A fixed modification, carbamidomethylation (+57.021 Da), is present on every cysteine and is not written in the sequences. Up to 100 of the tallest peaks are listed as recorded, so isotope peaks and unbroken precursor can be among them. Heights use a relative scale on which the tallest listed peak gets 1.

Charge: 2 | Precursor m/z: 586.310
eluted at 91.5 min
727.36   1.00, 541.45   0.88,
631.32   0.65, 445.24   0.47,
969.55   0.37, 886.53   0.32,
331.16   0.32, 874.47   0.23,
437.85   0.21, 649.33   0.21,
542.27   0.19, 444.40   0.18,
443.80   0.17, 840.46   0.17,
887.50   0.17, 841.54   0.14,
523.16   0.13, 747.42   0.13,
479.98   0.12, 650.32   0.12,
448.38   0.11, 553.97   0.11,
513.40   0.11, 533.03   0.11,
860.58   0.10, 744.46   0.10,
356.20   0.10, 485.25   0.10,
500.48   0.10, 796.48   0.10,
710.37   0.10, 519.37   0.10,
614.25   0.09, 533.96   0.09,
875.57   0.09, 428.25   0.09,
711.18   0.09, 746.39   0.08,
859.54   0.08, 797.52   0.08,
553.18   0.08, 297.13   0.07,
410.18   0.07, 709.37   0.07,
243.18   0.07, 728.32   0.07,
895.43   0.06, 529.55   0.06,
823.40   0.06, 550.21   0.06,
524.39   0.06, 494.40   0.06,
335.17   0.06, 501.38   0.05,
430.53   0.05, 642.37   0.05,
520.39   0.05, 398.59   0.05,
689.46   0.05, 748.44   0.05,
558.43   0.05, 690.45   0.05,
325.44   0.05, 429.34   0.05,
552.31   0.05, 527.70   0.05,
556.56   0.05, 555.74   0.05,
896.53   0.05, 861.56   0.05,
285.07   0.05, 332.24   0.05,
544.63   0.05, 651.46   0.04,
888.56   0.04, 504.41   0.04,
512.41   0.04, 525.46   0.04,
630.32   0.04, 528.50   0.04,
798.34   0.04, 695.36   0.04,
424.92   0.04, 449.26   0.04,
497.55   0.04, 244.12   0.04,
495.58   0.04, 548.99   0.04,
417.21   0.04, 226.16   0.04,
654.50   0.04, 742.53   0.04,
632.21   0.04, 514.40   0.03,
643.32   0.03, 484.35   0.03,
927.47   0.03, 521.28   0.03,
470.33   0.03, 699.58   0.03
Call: EGQLIWNQLA
Probability: 0.99
Other possibilities: n/a
Mods: none | Molecular formula: C53H82N14O16 | Calculated monoisotopic mass: 1170.6033 Da | Share of listed intensity explained: 44% | Observed mass: 1170.605 Da
Fragment ions: 727.36 (b6), 541.45 (b5), 631.32 (y5), 445.24 (y4), 969.55 (b8), 331.16 (y3), 542.27 (b5 isotope), 840.46 (y7-NH3), 744.46 (y6), 710.37 (b6-NH3), 614.25 (y5-NH3), 428.25 (b4), 297.13 (b3-H2O), 410.18 (b4-H2O), 709.37 (b6-H2O), 728.32 (b6 isotope), 823.40 (b7-H2O), 632.21 (y5 isotope)

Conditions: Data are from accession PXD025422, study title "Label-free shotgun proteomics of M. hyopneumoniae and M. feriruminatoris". Species in the dataset: Mesomycoplasma hyopneumoniae 232 and Mycoplasma feriruminatoris. Recorded for this sample: strain: 232; material: cells; medium: Hayflick medium without glucose with 0.5% sodium pyruvate; time: 48 h growth. Enzymatic digestion was performed using trypsin. The fragmentation method was CID, and the measurements were made on LTQ Orbitrap Velos. Expect fragment mass errors of up to 0.5 m/z.